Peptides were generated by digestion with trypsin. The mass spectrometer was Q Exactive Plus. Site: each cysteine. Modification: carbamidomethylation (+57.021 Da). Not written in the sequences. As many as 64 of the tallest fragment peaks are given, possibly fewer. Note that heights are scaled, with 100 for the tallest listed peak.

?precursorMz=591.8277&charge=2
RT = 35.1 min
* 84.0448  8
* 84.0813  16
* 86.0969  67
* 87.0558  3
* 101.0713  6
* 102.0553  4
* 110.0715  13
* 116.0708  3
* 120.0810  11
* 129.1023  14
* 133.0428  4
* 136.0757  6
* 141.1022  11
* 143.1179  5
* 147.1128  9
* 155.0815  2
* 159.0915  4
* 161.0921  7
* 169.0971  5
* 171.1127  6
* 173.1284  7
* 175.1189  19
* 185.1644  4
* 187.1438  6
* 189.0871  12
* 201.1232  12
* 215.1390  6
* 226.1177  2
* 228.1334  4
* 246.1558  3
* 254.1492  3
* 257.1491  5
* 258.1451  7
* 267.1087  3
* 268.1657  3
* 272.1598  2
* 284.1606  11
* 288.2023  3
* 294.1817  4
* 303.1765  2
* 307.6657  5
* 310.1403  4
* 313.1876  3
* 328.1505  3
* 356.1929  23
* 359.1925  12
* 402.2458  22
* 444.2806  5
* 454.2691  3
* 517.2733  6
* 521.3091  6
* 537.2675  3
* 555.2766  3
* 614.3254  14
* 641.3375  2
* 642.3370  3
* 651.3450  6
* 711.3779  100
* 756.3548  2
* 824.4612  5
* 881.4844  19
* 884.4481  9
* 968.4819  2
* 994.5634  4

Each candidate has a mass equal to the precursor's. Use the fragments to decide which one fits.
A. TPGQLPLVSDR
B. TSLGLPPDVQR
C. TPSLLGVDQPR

B, namely TSLGLPPDVQR. Matched ions (b and y): 1 for A, 13 for B and 3 for C.

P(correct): 99%
Fragment matches:
m/z 711.38: y6
m/z 86.10: imm. L/I
m/z 356.19: y6++
m/z 402.25: y3
m/z 175.12: y1
m/z 881.48: y8
m/z 614.33: y5
m/z 201.12: int SL
m/z 359.19: b4
m/z 189.09: b2
m/z 284.16: b3-H2O
m/z 84.04: imm. Q-NH3
m/z 258.15: int SLG
m/z 173.13: int SL-CO
m/z 161.09: a2
m/z 171.11: int LG
m/z 517.27: y4
m/z 101.07: imm. Q
m/z 824.46: y7
m/z 307.67: y5++
m/z 143.12: int LG-CO
m/z 310.14: int PPD
m/z 994.56: y9
m/z 228.13: int VQ
m/z 537.27: int PPDVQ
m/z 268.17: int GLP
m/z 454.27: b5-H2O
m/z 303.18: y2